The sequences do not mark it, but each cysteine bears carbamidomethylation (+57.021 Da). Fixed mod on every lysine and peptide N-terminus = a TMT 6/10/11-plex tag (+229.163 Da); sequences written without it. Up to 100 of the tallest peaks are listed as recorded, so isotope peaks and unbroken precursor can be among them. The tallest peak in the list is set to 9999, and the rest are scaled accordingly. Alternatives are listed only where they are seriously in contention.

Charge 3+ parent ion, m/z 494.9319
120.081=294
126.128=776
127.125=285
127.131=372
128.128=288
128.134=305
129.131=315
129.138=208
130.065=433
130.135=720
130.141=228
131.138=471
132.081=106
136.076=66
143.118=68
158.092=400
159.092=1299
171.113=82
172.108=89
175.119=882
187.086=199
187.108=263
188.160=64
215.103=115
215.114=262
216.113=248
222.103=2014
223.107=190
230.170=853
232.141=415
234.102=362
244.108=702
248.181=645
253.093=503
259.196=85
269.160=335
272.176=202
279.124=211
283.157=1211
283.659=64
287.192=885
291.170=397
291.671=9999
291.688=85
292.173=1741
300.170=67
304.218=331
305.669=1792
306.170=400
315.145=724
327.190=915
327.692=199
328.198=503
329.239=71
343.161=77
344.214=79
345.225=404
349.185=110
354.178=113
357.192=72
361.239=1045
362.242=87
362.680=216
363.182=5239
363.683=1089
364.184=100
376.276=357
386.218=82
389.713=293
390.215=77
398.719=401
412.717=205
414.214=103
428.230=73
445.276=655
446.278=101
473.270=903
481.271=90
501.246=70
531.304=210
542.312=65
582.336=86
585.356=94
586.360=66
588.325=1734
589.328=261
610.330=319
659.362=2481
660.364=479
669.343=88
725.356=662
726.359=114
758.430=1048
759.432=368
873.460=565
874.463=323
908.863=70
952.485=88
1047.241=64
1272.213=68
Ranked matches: {"GWHDVAGWLGR": "99%"}
Modified residues: only the fixed ones; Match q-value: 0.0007; Protein match: ATP-dependent 6-phosphofructokinase, liver type (PFKL, P17858); Residues: 451-461
Interpreted peaks: 363.182 b4(2+), 659.362 y6, 305.669 b3(2+), 588.325 y5, 159.092 immonium W, 363.683 b4(2+) iso1, 758.430 y7, 473.270 b2, 287.192 b1, 175.119 y1, 230.170 tag ion, 126.128 reporter, 315.145 int(AGW), 130.135 reporter, 244.108 int(GW), 725.356 b4, 445.276 a2, 873.460 y8, 328.198 y3-NH3, 253.093 int(HD), 660.364 y6 iso1, 131.138 reporter, 232.141 y2, 345.225 y3, 306.170 b3(2+) iso1, 158.092 y1-NH3, 127.131 reporter, 759.432 y7 iso1, 874.463 y8 iso1, 610.330 b3, 129.131 reporter, 128.134 reporter, 128.128 reporter, 127.125 reporter, 187.108 int(DV-CO), 215.114 y2-NH3, 589.328 y5 iso1, 216.113 int(GW-CO), 130.141 reporter, 531.304 y4, 129.138 reporter, 412.717 b5(2+), 272.176 int(WL-CO), 215.103 int(DV), 726.359 b4 iso1, 354.178 b4-H2O(2+), 414.214 int(VAGW), 446.278 a2 iso1, 364.184 b4(2+) iso2, 952.485 b7, 582.336 a3, 259.196 a1, 171.113 int(VA), 343.161 int(DVAG), 428.230 y8-H2O(2+), 357.192 int(GWL), 143.118 int(VA-CO), 300.170 int(WL)

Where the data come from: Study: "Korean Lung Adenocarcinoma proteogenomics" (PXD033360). The biological source of the sample is Homo sapiens. The sample: material: lung tissue; clinical group: never-smoker lung adenocarcinoma without EGFR or ALK alteration; extract: tryptic peptides, high-pH reversed-phase fraction, global proteome; fraction: 17. Digested with trypsin. Acquisition details: instrument Q Exactive, fragmentation HCD.